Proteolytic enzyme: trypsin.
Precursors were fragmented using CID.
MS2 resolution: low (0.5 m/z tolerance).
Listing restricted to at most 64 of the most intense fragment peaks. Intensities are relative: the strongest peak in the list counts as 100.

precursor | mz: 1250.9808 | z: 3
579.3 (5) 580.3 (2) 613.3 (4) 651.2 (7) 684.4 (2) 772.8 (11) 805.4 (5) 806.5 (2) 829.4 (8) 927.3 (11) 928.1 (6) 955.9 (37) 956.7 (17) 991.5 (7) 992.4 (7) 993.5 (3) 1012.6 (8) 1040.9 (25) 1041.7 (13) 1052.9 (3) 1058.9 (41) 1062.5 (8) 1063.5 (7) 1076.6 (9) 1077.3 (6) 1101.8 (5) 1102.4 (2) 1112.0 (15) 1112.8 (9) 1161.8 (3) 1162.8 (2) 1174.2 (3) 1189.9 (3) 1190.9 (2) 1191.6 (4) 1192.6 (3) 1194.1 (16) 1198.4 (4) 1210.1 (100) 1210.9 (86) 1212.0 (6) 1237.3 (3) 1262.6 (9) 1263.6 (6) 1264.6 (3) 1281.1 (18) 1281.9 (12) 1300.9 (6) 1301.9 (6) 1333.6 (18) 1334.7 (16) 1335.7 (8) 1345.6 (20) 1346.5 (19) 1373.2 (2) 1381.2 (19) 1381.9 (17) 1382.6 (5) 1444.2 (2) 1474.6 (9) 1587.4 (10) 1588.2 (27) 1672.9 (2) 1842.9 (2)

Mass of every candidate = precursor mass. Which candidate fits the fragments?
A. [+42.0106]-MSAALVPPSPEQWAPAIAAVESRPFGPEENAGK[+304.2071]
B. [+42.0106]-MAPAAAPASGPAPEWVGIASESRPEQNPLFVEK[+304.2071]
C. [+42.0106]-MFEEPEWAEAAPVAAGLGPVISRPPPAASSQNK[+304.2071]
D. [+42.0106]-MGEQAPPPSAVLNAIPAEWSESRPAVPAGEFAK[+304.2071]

C: [+42.0106]-MFEEPEWAEAAPVAAGLGPVISRPPPAASSQNK[+304.2071]. The b and y ion matches total 2 for A, 3 for B, 22 for C and 2 for D.

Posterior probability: 0.99
Peak assignments: {"1210.1": "y22 2+", "955.9": "y16 2+", "1040.9": "y18 2+", "1345.6": "y25 2+", "1381.2": "y26 2+", "1281.1": "y24 2+", "1333.6": "b11", "1334.7": "b11 M+1", "1112.0": "y20 2+", "772.8": "y12 2+", "927.3": "y15 2+", "1587.4": "y29 2+", "1076.6": "y19 2+", "1262.6": "b10", "1062.5": "b8", "1300.9": "y10", "1263.6": "b10 M+1", "1301.9": "y10 M+1", "805.4": "b6", "579.3": "b4", "1191.6": "b9", "1192.6": "b9 M+1", "580.3": "b4 M+1", "806.5": "b6 M+1"}